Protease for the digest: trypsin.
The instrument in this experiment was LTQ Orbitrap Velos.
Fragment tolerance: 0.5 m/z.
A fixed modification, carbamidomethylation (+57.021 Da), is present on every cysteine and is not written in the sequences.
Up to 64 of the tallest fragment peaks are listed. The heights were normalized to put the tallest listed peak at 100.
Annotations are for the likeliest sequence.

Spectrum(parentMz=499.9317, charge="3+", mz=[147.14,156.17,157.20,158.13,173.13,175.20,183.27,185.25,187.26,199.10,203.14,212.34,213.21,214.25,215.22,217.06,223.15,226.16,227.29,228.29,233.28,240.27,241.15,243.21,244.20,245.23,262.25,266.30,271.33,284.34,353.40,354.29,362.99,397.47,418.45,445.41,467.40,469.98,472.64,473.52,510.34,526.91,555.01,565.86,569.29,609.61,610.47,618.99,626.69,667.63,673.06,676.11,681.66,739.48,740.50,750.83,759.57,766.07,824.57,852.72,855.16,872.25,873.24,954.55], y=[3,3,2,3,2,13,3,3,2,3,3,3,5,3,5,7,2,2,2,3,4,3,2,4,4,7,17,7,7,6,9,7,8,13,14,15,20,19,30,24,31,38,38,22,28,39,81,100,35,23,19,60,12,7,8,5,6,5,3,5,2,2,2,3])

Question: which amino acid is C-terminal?
Lysine (K).

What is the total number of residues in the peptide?
A total of 12 residues.

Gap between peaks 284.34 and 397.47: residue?
For a gap of 113.13, the match is leucine or isoleucine (L/I), with residue mass 113.08.

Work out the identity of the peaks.
147.14 [y1 +K]; 284.34 [y2 +H]; 397.47 [y3 +L]; 510.34 [y4 +I]; 609.61 [y5 +V]; 555.01 [y9++]; 618.99 [y10++ +Q]; 676.11 [y11++ +N]; 262.25 [b2 +FN]; 445.41 [b7++]; 266.30 [y2-H2O]; 245.23 [b2-NH3]; 667.63 [b11-H2O++ or y11-NH3++]

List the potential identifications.
FNQEQQNVILHK
Probability: 99%

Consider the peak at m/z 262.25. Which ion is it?
m/z 262.25 is identified as b2, representing the first 2 residues (FN), charge 1+.

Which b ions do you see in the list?
b2 and b7.

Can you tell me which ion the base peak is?
What appears at m/z 618.99 is y10++, namely the last 10 residues (QEQQNVILHK), charge 2+.

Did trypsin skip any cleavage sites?
No missed sites.